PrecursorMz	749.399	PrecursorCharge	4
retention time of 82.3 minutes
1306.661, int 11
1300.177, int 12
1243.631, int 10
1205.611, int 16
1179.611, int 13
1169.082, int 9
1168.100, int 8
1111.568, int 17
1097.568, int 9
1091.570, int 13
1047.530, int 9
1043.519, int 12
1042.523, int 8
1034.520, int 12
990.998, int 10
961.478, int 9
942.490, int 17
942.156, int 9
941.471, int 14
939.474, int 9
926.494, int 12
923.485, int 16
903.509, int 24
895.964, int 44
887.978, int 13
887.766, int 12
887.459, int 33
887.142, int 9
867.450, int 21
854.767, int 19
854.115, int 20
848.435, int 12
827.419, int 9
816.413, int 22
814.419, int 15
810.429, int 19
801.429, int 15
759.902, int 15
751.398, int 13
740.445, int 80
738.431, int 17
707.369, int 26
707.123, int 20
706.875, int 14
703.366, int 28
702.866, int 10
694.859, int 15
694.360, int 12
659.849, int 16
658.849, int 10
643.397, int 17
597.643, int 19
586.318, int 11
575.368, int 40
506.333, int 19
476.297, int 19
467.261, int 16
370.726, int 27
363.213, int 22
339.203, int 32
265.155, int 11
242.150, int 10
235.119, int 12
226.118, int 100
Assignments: y2+ (265.155), y4+ (506.333), y5+ (643.397), y6+ (740.445), y6++ (370.726), y7+ (903.509), y9+ (1091.570), y10+ (1205.611), y11+ (1306.661), y14++ (827.419), y20++ (1179.611), y21++ (1243.631), y22++ (1300.177), y24+++ (942.156), y24++++ (706.875), int(PQL) (339.203), int(PHK) (363.213), int(PQLQ) (467.261), int(PHKL) (476.297), int(PHKLV) (575.368), y24++++ M+1 (707.123), y24++++ M+2 (707.369), y24+++ M+1 (942.490)
Assignment: AVPQLQGYLRSQFSLTNGMYPHKLVF
ID confidence: confident
Close rivals: n/a
Mods: none; Formula: C139H212N36O36S; Monoisotopic mass: 2993.5586 Da; Cleavages seen: 13 of 25; Precursor neutral mass: 2993.567 Da; Order not fixed by the main ion series: A1-V2, P3-Q4, G7-Q12, F13-L15, G18-M19, K23-L24, V25-F26

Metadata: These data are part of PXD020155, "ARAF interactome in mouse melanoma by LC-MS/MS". organism=Mus musculus. Proteins were digested with trypsin. Mass spectrometer: Q Exactive HF-X. Fragmentation method: HCD.